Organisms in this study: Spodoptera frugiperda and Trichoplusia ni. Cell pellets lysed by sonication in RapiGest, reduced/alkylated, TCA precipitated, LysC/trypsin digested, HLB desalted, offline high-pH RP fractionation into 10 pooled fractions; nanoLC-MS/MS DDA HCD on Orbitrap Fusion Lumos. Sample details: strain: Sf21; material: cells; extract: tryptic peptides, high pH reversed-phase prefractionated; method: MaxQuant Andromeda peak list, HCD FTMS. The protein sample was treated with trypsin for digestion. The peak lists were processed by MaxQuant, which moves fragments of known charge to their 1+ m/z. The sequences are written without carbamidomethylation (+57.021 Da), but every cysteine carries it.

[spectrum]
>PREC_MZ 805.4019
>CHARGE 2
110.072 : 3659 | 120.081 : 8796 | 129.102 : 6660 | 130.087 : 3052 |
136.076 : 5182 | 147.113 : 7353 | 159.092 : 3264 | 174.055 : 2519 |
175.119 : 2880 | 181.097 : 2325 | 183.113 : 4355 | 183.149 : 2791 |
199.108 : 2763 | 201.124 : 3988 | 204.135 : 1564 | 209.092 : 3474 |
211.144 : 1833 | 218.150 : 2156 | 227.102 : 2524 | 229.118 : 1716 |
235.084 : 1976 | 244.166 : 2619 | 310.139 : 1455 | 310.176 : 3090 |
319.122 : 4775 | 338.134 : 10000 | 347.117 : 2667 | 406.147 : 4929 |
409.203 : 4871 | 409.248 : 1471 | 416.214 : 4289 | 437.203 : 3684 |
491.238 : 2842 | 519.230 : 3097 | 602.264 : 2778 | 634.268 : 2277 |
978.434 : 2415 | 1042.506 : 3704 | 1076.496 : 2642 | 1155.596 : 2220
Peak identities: 147.113: y1 +K, 310.176: y2 +Y, 409.248: y3 +V, 1042.506: y9, 1155.596: y10 +L, 227.102: b2 +EP, 129.102: y1-H2O, 130.087: y1-NH3, 209.092: b2-H2O, 338.134: b3-H2O, 437.203: b4-H2O, 199.108: a2, 136.076: imm(Y)
Best candidate: EPEVLSCMAAIVYK
Estimated probability: 90%
Chemical formula: C71H116N16O22S2
Calculated monoisotopic mass: 1608.7892 Da
Precursor mass error: +0.1 ppm
Intensity explained: 39%
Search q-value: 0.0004
Precursor neutral mass: 1608.789 Da
Order not fixed by the main ion series: E1-P2, E3-V4, S6-I11